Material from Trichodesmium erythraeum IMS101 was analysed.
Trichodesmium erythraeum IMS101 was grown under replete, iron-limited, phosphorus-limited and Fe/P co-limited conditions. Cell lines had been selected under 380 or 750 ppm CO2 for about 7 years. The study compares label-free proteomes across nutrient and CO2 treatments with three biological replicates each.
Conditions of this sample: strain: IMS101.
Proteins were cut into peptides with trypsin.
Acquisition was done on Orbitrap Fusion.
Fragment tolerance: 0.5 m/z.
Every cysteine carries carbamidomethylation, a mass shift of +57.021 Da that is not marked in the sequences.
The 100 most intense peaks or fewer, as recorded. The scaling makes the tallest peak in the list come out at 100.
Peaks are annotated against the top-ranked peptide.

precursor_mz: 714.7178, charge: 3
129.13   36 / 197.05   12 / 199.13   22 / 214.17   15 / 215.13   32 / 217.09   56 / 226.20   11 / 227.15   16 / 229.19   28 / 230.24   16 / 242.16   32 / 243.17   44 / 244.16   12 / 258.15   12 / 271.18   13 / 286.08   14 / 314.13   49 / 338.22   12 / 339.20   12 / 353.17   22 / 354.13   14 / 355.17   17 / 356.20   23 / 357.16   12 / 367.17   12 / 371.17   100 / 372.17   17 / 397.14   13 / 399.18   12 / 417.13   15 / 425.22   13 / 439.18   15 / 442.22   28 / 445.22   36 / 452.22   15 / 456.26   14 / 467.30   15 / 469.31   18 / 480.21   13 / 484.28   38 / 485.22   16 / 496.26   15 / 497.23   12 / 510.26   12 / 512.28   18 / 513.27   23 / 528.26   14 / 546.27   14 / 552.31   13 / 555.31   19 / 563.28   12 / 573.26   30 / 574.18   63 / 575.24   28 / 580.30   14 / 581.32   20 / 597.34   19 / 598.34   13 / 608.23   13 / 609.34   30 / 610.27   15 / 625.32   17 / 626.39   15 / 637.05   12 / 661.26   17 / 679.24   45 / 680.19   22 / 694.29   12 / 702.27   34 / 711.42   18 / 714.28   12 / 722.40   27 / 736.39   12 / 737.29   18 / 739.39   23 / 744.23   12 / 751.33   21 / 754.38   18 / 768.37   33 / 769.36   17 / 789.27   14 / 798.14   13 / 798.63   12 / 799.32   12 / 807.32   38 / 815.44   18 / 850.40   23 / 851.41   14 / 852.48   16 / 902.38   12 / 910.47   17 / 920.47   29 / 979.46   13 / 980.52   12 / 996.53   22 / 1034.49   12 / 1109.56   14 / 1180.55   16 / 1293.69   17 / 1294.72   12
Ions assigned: b3 = 371.17 | y10^2+ = 574.18 | y2-H2O = 217.09 | y6 = 679.24 | b2 = 243.17 | y7 = 807.32 | b4 = 484.28 | b7 = 768.37 | a2 = 215.13 | y8 = 920.47 | b3-H2O = 353.17 | y6 isotope = 680.19 | b9 = 996.53 | b5 = 597.34 | b10^2+ = 555.31 | b6 = 711.42 | y6-H2O = 661.26 | b7 isotope = 769.36 | b3 isotope = 372.17 | b4 isotope = 485.22 | b5-NH3 = 580.30 | a4 = 456.26 | b10 = 1109.56 | y8-H2O = 902.38
Shortlist:
#1 IEQILNGVELLLKPTDMES	99%
Modified residues: none | Calculated monoisotopic mass: 2141.1290 Da | Precursor mass error: +1.2 ppm | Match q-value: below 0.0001 | Species: Trichodesmium erythraeum